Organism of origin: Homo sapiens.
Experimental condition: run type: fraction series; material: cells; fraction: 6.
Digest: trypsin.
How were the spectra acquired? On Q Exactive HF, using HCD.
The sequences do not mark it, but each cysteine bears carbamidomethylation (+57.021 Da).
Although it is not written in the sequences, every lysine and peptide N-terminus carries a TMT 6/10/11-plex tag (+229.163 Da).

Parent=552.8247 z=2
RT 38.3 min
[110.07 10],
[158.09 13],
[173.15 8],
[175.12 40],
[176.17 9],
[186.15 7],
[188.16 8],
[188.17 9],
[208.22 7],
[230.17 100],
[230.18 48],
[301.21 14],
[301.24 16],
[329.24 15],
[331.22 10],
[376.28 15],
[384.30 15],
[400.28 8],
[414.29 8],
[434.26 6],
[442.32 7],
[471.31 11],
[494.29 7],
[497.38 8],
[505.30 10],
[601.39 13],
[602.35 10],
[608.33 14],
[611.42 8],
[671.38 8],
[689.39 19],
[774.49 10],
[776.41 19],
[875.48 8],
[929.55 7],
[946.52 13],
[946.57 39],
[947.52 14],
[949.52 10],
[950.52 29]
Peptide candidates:
1. VAAMSVAAR - confident
Modifications: only the fixed ones; Molecular formula: C44[13C]4H86N13[15N]O13S; Calculated monoisotopic mass: 1103.6324 Da; Matched intensity: 41%; Bonds covered: 6 of 8; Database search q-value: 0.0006; Protein: Pre-mRNA-splicing factor ATP-dependent RNA helicase DHX16 (DHX16, O60231); Location: 456-464; Protein's organism: Homo sapiens; Order not fixed by the main ion series: V6-A8
Peak labels:
[110.07 10] [n/a],
[158.09 13] [y1-NH3],
[173.15 8] [n/a],
[175.12 40] [y1],
[176.17 9] [n/a],
[186.15 7] [n/a],
[188.16 8] [n/a],
[188.17 9] [n/a],
[208.22 7] [n/a],
[230.17 100] [intact tag],
[230.18 48] [n/a],
[301.21 14] [n/a],
[301.24 16] [a1],
[329.24 15] [b1],
[331.22 10] [n/a],
[376.28 15] [n/a],
[384.30 15] [n/a],
[400.28 8] [b2],
[414.29 8] [n/a],
[434.26 6] [n/a],
[442.32 7] [n/a],
[471.31 11] [b3],
[494.29 7] [n/a],
[497.38 8] [n/a],
[505.30 10] [n/a],
[601.39 13] [n/a],
[602.35 10] [b4],
[608.33 14] [n/a],
[611.42 8] [n/a],
[671.38 8] [b5-H2O],
[689.39 19] [b5],
[774.49 10] [n/a],
[776.41 19] [y8],
[875.48 8] [n/a],
[929.55 7] [n/a],
[946.52 13] [n/a],
[946.57 39] [n/a],
[947.52 14] [n/a],
[949.52 10] [n/a],
[950.52 29] [n/a]